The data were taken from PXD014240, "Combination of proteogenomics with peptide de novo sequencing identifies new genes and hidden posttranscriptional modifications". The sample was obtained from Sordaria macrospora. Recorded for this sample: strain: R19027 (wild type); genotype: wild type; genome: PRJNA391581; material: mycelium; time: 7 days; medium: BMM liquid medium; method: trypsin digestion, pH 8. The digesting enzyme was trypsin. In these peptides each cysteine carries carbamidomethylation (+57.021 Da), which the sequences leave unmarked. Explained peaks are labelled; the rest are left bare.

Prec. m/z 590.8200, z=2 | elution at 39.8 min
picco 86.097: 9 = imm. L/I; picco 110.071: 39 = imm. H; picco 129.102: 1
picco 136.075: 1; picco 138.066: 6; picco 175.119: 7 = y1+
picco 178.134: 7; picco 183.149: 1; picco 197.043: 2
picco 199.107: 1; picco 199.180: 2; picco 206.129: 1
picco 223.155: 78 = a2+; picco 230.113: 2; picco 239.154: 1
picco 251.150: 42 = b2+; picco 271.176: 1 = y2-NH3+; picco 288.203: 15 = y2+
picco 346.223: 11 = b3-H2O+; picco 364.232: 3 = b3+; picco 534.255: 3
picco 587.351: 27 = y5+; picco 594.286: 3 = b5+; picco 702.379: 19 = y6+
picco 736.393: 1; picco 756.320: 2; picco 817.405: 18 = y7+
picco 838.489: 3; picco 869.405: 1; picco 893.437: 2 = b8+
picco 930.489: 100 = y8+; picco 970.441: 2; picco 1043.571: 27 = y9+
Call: HIIDDGLELR
Match confidence: very high
Runners-up: none in contention
Calculated monoisotopic mass: 1179.6248 Da
Precursor mass error: +0.6 ppm
Backbone bonds with an ion: 7 of 9
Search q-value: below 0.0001
Taxon: Sordaria macrospora
Measured neutral mass: 1179.625 Da